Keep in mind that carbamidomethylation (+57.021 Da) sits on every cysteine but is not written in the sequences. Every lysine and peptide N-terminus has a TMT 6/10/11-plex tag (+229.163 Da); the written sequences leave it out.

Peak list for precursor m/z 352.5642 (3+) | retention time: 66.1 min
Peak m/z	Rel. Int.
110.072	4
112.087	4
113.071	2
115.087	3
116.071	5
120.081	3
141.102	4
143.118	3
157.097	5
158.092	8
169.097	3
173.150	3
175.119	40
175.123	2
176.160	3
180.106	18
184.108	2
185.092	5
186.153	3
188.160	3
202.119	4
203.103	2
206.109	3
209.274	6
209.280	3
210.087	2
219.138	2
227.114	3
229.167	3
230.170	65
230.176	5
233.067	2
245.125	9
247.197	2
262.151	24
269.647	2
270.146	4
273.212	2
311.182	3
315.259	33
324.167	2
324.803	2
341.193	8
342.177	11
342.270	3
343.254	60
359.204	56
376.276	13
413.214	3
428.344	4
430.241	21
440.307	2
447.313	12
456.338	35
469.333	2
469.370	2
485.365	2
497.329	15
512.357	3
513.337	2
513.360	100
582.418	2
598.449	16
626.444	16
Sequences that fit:
#1 ILGLAPSR	99%
Error: +0.6 ppm; Explained intensity: 79%; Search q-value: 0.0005; Source protein: Calcium load-activated calcium channel (TMCO1, Q9UM00)
Interpreted peaks: 513.360 [b3] | 230.170 [tag ion] | 343.254 [b1] | 359.204 [y3] | 175.119 [y1] | 456.338 [b2] | 315.259 [a1] | 262.151 [y2] | 430.241 [y4] | 180.106 [y3 2+] | 598.449 [a4] | 626.444 [b4] | 342.177 [y3-NH3] | 245.125 [y2-NH3] | 158.092 [y1-NH3] | 341.193 [y3-H2O] | 157.097 [internal PS-CO] | 185.092 [internal PS] | 428.344 [a2] | 141.102 [internal AP-CO] | 112.087 [imm. R-NH3] | 169.097 [internal AP] | 413.214 [y4-NH3] | 485.365 [a3]

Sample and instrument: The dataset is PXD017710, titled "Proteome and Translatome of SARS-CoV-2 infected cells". The sample was prepared from Homo sapiens. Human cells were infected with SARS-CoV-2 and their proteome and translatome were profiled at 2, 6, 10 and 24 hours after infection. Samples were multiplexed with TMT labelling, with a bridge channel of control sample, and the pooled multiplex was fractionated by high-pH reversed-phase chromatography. Methanol/chloroform precipitation, urea lysis, LysC/trypsin digestion, C18 SepPak desalting, TMT labelling, pooling, high-pH reversed-phase fractionation (8 fractions); Q Exactive HF. Sample conditions: run type: fraction series; material: cells; fraction: 8. Peptides were produced with trypsin as the protease. Fragmentation was carried out by HCD, with Q Exactive HF as the instrument.